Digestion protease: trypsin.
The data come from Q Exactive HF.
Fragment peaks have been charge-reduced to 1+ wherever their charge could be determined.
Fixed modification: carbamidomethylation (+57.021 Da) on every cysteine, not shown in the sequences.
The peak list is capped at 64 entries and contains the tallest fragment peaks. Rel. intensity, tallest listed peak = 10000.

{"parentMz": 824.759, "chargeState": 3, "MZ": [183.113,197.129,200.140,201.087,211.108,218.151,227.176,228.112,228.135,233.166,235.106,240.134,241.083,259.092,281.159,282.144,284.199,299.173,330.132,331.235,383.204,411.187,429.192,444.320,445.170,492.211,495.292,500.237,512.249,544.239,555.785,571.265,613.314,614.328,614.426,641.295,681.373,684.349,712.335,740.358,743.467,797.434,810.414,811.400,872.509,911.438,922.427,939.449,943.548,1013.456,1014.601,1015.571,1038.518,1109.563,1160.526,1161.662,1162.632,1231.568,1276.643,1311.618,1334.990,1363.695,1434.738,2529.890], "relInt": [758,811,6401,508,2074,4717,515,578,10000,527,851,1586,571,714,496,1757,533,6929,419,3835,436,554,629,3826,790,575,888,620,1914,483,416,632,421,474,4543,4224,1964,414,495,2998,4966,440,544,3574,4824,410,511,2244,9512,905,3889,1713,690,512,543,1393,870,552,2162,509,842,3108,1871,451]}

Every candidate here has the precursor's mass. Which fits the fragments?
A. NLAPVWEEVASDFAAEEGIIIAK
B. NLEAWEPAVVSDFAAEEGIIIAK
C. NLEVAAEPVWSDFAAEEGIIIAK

A, peptide NLAPVWEEVASDFAAEEGIIIAK.

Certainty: confident, 99%
Peak assignments:
y2: 218.151
y3: 331.235
y4: 444.320
y6: 614.426
y7: 743.467
y8: 872.509
y9: 943.548
y10: 1014.601
y11: 1161.662
y13: 1363.695
y14: 1434.738
b2: 228.135
b3: 299.173
b5: 495.292
b6: 681.373
b7: 810.414
b8: 939.449
b9: 1038.518
b10: 1109.563
b12: 1311.618
b2-NH3: 211.108
b3-H2O: 281.159
b3-NH3: 282.144
b8-NH3: 922.427
a2: 200.140
PV internal: 197.129
AE internal: 201.087
II internal: 227.176
EE-H2O internal: 241.083
EE internal: 259.092
GII internal: 284.199
AEE internal: 330.132
WEE internal: 445.170
PVWE internal: 512.249
VWEE internal: 544.239
PVWEE internal: 641.295
PVWEEV internal: 740.358